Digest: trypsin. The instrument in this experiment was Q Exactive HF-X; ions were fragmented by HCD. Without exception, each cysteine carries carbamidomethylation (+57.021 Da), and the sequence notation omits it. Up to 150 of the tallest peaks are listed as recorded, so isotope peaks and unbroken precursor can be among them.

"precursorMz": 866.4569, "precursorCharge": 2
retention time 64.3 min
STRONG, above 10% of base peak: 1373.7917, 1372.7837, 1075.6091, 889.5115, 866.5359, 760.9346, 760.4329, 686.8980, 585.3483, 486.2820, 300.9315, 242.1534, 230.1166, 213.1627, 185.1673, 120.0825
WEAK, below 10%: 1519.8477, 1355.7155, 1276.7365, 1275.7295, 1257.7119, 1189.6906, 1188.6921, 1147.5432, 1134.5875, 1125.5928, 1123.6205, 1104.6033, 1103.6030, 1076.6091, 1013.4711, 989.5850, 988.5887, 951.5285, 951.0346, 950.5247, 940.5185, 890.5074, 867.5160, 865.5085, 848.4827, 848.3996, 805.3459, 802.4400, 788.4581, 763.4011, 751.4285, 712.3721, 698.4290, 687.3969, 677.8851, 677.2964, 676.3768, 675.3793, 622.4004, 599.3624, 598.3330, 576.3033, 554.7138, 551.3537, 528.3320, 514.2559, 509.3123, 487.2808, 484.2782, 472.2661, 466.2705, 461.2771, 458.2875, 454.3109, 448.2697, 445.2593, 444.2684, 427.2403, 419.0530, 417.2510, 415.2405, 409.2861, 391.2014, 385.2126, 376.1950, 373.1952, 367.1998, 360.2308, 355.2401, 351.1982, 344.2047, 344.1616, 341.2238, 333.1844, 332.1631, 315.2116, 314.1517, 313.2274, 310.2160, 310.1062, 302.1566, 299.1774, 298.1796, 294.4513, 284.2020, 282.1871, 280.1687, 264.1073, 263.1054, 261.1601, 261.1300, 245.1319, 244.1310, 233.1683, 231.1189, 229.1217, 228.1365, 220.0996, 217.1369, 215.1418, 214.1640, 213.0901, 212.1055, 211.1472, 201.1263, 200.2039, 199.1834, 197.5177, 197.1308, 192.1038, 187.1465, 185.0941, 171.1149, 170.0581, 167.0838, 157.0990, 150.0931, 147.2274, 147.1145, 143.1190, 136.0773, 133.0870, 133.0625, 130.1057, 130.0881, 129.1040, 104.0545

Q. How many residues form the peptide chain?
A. 16 residues in total.

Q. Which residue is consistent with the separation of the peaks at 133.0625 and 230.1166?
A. The residue matching the gap of 97.0541 is proline (P), residue mass 97.0528.

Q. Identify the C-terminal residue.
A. N, that is, asparagine.

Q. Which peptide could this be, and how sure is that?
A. VAAVMILQNYLDGNPN
Confidence: secure, 99%

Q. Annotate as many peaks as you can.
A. y2 (230.1166); b3 (242.1534); b6 (585.3483); int. MILQ (486.2820); b5 (472.2661); y2-NH3 (213.0901); int. AAVM (373.1952); b4 (341.2238); b2 (171.1149); y2 isotope (231.1189); immonium Y (136.0773); y1 (133.0625); b7 (698.4290); a4 (313.2274); a2 (143.1190); b10 isotope (1104.6033); b10 (1103.6030); int. AVMI (415.2405); y3 (344.1616); a5 (444.2684); y10 (1147.5432); int. MILQ isotope (487.2808); int. NYL (391.2014); int. VMI (344.2047); immonium M (104.0545); y2-H2O (212.1055); int. ILQ (355.2401); int. AVM (302.1566)
Probable second peptide in the scan: IVFPSLSVTIVDSLNK, charge 2, m/z 866.51; its peaks: y1 (147.1145); b2 (213.1627); y2 (261.1601); b3 (360.2308); y4 (461.2771); y5 (576.3033); y6 (675.3793); y7 (788.4581); y8 (889.5115); y10 (1075.6091); y11 (1188.6921); y12 (1275.7295); y13 (1372.7837); y14 (1519.8477)